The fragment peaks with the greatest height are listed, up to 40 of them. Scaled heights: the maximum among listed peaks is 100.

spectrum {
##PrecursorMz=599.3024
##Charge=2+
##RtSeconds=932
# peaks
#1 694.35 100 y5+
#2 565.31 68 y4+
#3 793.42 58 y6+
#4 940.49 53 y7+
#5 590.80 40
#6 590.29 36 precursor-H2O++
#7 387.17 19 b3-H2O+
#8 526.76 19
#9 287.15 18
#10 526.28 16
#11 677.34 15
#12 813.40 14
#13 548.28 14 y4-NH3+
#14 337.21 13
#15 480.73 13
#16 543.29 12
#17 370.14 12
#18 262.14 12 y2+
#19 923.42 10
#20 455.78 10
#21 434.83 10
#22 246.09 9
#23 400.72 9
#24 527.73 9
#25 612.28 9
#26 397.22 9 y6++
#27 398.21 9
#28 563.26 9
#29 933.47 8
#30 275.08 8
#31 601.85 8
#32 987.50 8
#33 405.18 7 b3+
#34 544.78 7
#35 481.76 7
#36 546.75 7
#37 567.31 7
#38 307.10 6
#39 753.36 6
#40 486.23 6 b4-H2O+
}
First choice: EQFVEFRDK, probability 0.99
Precursor mass error: +6.4 ppm | Intensity explained: 54% | Backbone bonds with an ion: 5 of 8

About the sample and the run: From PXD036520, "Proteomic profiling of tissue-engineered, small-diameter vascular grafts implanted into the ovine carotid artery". Sample origin: Ovis aries. Proteins were subjected to digestion with trypsin. MS used: timsTOF Pro.